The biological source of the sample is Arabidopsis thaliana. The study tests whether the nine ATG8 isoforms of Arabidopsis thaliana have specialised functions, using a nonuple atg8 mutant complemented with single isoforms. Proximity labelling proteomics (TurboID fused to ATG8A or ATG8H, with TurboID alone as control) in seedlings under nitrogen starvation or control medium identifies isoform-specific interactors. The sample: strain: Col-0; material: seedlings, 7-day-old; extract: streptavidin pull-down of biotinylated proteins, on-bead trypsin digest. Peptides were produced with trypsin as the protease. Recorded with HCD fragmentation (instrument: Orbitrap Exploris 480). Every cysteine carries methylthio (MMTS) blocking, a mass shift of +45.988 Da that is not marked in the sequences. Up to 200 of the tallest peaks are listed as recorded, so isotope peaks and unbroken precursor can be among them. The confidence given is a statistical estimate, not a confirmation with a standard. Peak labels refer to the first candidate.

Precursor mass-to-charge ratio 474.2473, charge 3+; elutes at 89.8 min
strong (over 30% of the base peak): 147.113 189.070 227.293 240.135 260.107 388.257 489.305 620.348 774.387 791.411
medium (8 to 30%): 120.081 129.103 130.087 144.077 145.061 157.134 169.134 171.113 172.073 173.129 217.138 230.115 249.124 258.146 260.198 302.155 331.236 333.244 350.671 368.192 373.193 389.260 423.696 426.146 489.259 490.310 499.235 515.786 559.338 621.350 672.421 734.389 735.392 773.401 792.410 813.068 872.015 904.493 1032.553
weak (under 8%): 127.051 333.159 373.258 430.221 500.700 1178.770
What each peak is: y_1 +K 147.113, y_2 +I 260.198, y_3 +A 331.236, y_4 +G 388.257, y_5 +T 489.305, y_6 +M 620.348, y_7 +N 734.389, y_8 +G 791.411, y_9 +L 904.493, y_11 +GA 1032.553, b_2 +GS 145.061, b_3 +I 258.146, y_1-18 129.103, y_1-17 130.087, y_8-18 773.401, y_8-17 774.387, b_2-18 127.051, b_3-18 240.135, b_6-18 499.235, int(GN-28) 144.077, int(LG) 171.113, int(GN) 172.073, int(MG) 189.070, int(TGA) 230.115, int(MGA) 260.107, int(IMG) 302.155, int(IMGA) 373.193, y_4 M+1 389.260, y_5 M+1 490.310, y_6 M+1 621.350, y_7 M+1 735.392, y_8 M+1 792.410
Leading candidate: GSIMGALGNMTGAIK 99%
Theoretical neutral mass: 1419.7214 Da
Error: -0.9 ppm
Precursor neutral mass: 1419.720 Da
Order not shown by the fragments: G1-S2, G5-A6